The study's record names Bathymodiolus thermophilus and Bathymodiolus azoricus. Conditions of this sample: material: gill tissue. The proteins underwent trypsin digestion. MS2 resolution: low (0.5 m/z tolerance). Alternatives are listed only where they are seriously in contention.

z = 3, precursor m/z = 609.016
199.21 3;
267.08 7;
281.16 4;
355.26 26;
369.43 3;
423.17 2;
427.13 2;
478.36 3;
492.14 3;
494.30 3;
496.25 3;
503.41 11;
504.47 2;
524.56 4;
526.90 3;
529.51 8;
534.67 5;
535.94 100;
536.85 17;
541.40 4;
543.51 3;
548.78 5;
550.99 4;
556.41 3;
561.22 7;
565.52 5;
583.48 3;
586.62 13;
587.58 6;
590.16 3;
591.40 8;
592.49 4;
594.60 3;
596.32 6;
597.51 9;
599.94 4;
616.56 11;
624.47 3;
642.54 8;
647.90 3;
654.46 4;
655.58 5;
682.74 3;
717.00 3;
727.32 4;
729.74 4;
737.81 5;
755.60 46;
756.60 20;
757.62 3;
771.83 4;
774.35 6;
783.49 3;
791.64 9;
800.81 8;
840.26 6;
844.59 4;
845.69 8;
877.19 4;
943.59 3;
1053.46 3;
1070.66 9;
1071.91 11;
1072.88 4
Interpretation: ILKGELTPEDIINELK
Match probability: 99%
Alternative assignments: none found
Molecular formula: C82H141N19O27 | Calculated mass: 1824.0244 Da | Cleavages seen: 9 of 15 | Measured neutral mass: 1824.026 Da | Order taken from the database: I1-K3, G4-E5, P8-E9, D10-I11, N13-E14
Peak labels:
mz,ion
355.26,b3
503.41,y4
504.47,y4 M+1
535.94,y9++
541.40,b5
586.62,y10++
616.56,y5
654.46,b6
755.60,b7
756.60,b7 M+1
783.49,b14++
840.26,b15++
844.59,y7
1070.66,y9